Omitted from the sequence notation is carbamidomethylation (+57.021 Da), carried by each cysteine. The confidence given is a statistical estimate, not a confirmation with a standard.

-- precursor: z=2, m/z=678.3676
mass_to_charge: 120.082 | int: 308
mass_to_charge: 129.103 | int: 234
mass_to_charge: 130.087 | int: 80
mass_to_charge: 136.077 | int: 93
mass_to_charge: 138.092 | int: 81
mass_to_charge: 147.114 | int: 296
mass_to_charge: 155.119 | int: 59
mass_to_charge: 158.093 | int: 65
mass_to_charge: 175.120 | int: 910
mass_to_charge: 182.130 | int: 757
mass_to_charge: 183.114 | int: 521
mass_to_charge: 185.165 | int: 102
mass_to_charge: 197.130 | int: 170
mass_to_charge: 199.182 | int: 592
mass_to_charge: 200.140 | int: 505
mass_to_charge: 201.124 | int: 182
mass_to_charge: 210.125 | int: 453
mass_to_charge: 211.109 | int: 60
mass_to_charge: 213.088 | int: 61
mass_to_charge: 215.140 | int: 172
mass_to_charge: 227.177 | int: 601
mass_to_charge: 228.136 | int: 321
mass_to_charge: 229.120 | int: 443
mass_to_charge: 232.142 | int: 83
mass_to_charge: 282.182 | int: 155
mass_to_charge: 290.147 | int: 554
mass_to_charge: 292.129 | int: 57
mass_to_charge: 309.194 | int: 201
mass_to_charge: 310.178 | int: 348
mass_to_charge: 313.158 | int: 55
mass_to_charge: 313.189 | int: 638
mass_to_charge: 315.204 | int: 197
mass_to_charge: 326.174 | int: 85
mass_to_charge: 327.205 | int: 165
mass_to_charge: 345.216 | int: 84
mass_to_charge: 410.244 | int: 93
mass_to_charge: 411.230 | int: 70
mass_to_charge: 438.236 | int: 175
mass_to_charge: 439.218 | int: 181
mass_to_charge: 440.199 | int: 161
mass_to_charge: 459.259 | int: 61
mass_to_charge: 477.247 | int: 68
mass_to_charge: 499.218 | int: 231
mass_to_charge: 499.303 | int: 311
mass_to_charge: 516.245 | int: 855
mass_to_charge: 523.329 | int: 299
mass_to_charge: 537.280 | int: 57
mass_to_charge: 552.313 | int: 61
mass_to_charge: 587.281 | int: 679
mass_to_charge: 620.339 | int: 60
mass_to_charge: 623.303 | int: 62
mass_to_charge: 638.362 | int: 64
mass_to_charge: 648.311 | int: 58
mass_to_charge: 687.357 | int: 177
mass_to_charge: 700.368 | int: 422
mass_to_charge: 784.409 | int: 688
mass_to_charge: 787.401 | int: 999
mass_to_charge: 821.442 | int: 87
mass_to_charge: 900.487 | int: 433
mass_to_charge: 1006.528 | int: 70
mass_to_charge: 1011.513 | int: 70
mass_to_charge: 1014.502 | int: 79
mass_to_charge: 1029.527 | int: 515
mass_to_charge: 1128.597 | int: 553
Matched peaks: y1-NH3 (158.093); y1 (175.120); int. LS-H2O (183.114); a2 (200.140); int. LS (201.124); b2-H2O (210.125); b2-NH3 (211.109); b2 (228.136); int. VQ[+0.9840] (229.120); int. LAP (282.182); y2 (290.147); b3-H2O (309.194); b3-NH3 (310.178); b3 (327.205); int. LAPE (411.230); b4-H2O (438.236); b4-NH3 (439.218); y4-NH3 (499.218); y4 (516.245); b5-NH3 (552.313); y5 (587.281); b6-H2O (638.362); y6 (700.368); y7 (787.401); y8 (900.487); y9-H2O (1011.513); y9 (1029.527); y10 (1128.597)
Hits:
* QVVQ[+0.9840]LSLAPEDR (0.99)
Mass error: +8.4 ppm | Explained intensity: 59% | Taxon: Homo sapiens | Precursor neutral mass: 1354.721 Da

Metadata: The sample material stems from Homo sapiens. For these spectra the fragmentation method was HCD.